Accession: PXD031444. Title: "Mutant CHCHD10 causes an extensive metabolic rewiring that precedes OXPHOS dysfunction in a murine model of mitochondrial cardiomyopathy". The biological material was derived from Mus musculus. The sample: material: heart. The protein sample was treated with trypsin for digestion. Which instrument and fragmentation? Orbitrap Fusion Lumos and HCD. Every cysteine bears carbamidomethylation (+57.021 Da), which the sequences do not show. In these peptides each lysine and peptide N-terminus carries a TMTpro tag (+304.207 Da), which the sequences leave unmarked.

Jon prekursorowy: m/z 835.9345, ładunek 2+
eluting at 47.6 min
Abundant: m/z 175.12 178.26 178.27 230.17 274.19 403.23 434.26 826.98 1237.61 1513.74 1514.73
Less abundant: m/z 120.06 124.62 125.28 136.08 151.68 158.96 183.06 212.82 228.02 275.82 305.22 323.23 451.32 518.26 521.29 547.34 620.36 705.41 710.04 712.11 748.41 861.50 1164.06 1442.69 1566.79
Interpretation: ESVQLYEDEVR - 99%
Molecular formula: C66[13C]7H116N16[15N]2O26; Monoisotopic mass: 1669.8484 Da; Cleavages seen: 9 of 10; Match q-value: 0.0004; Observed mass: 1669.854 Da
Identified fragments:
mz,ion
136.08,immonium Y
175.12,y1
274.19,y2
305.22,whole tag
403.23,y3
434.26,b1
518.26,y4
521.29,b2
620.36,b3
748.41,b4
861.50,b5
1237.61,y10